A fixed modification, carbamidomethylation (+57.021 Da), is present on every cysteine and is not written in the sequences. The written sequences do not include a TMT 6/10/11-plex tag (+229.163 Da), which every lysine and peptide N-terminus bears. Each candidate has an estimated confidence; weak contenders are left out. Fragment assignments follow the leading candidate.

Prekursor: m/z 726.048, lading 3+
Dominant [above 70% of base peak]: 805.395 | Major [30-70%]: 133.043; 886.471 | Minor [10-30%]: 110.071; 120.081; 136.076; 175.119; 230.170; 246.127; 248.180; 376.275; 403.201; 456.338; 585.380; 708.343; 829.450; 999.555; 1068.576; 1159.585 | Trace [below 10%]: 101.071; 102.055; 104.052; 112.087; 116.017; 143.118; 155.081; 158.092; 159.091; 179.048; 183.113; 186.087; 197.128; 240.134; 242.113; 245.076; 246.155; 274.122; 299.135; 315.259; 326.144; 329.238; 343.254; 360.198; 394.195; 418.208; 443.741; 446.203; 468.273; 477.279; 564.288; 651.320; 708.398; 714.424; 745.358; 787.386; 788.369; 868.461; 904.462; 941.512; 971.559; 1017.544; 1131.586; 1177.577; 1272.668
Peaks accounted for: 101.071 [immonium Q] | 102.055 [immonium E] | 112.087 [immonium R-NH3] | 120.081 [immonium F] | 133.043 [immonium C(cam)] | 155.081 [internal PG] | 158.092 [y1-NH3] | 175.119 [y1] | 186.087 [internal GQ] | 197.128 [internal VP] | 230.170 [tag ion] | 242.113 [internal PGS] | 245.076 [internal ED] | 246.127 [internal IC-CO] | 274.122 [internal IC] | 299.135 [internal PGSG] | 315.259 [a1] | 343.254 [b1] | 360.198 [y3] | 394.195 [y8-H2O(2+)] | 403.201 [y8(2+)] | 446.203 [internal PGSGF] | 456.338 [b2] | 564.288 [y5] | 585.380 [b3] | 651.320 [y6] | 708.343 [y7] | 714.424 [b4] | 787.386 [y8-H2O] | 788.369 [y8-NH3] | 805.395 [y8] | 829.450 [b5] | 868.461 [b6-H2O] | 886.471 [b6] | 904.462 [y9] | 971.559 [a7] | 999.555 [b7] | 1017.544 [y10] | 1131.586 [a8] | 1159.585 [b8] | 1177.577 [y11] | 1272.668 [b9]
Proposed peptides:
- LLEEDGICLVPGSGFGQR (0.99)
Modifications: only the fixed ones
Formula: C92[13C]4H155N24[15N]O30S
Monoisotopic mass: 2175.1197 Da
Bond coverage: 15 of 17
From protein: alanine transaminase (GPT, I3KAH2)
Protein's organism: Oreochromis niloticus
Measured neutral mass: 2175.122 Da
Order not fixed by the main ion series: G14-F15, G16-Q17

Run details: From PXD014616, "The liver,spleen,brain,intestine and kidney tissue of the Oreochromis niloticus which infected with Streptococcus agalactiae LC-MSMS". Sample from Oreochromis niloticus niloticus. Sample details: fraction: 10. Proteins were digested with trypsin. Which instrument and fragmentation? Q Exactive and HCD.